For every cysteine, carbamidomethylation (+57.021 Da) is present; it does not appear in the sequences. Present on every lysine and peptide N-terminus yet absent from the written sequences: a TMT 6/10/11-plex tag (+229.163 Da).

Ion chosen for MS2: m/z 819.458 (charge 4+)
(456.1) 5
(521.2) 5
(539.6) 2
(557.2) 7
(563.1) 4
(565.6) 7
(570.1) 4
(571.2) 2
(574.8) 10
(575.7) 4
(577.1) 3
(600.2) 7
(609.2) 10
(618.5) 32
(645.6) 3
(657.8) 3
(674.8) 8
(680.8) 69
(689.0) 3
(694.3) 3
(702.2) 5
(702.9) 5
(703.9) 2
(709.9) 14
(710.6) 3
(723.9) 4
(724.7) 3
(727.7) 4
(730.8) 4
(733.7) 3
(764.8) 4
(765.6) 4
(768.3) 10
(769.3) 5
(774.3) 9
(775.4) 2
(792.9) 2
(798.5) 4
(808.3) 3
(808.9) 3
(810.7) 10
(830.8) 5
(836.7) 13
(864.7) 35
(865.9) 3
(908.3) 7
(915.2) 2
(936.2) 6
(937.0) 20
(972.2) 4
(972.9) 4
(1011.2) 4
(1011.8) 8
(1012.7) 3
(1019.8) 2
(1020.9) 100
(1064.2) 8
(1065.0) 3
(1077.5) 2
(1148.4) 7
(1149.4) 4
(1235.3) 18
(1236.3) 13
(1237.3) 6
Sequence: LLSSSGTSDASPAGSPALASYKPTPPK
Confidence: firm
Calculated monoisotopic mass: 3273.8065 Da | Share of listed intensity explained: 63% | Bonds covered: 7 of 26 | Source protein: Coiled-coil domain-containing protein 92 (Ccdc92, Q8VDN4) | Location: 152-178 | Observed mass: 3273.803 Da | Order not shown by the fragments: L1-D9, P12-A13, G14-S15, P16-K22, P23-T24, P25-K27
Fragment ions: 570.1 -> y3 +PPK; 768.3 -> y5 +PT; 864.7 -> y12^2; 937.0 -> y14^2 +GS; 1020.9 -> y16^2 +PA; 680.8 -> y16^3; 1064.2 -> y17^2 +S; 709.9 -> y17^3; 1077.5 -> b9; 574.8 -> b10^2 +A; 1235.3 -> b11 +S; 674.8 -> y16-18^3; 618.5 -> b11^2 or y14-18^3; 774.3 -> b6 or b15^2; 769.3 -> y5 isotope; 1236.3 -> b11 isotope

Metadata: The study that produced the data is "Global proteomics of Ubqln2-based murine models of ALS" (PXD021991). The study's record names Homo sapiens and Mus musculus. The sample: material: hippocampus; tmt channels: Ubqln2 knockout and wild type littermates mixed; method: TMT10-plex SPS-MS3, Orbitrap Fusion; fraction: 5. Peptides were generated by digestion with trypsin. The fragmentation method was CID. Fragment m/z values are accurate only to about 0.5.